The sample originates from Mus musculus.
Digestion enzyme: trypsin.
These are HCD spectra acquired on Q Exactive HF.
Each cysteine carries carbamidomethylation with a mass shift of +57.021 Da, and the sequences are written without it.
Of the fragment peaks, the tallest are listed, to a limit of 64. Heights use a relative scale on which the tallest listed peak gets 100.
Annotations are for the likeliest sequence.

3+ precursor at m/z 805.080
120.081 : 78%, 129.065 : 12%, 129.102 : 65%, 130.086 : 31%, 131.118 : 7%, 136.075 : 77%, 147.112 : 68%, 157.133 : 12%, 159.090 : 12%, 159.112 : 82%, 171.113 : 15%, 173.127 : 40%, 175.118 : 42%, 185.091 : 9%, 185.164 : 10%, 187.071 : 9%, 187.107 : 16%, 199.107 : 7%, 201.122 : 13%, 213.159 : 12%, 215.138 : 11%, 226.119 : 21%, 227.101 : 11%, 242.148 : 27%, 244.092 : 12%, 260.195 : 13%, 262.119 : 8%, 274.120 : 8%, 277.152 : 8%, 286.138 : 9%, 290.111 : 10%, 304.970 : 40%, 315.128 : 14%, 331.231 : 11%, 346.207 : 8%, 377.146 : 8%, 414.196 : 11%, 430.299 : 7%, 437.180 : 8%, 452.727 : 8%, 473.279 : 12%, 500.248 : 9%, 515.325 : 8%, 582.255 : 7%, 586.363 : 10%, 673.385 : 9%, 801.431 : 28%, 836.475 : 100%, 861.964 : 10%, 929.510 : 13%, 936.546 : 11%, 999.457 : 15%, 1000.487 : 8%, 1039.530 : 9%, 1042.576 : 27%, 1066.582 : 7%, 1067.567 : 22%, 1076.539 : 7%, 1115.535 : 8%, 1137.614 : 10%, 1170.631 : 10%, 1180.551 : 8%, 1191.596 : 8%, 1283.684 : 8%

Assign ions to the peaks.
y1 147.112
y2 260.195
y3 331.231
y4 430.299
y6 673.385
y7 801.431
y8 929.510
y9 1042.576
y10 1170.631
b2 171.113
b3 286.138
b4 414.196
b10 999.457
y1-H2O 129.102
y1-NH3 130.086
int. ADQ 315.128

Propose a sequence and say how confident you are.
VADQIASEQGMLQLQQENVALK (confidence 0.99)

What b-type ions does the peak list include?
b2, b3, b4 and b10.

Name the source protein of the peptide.
Golgin subfamily A member 1 (Golga1, Q9CW79), residues 427 to 448.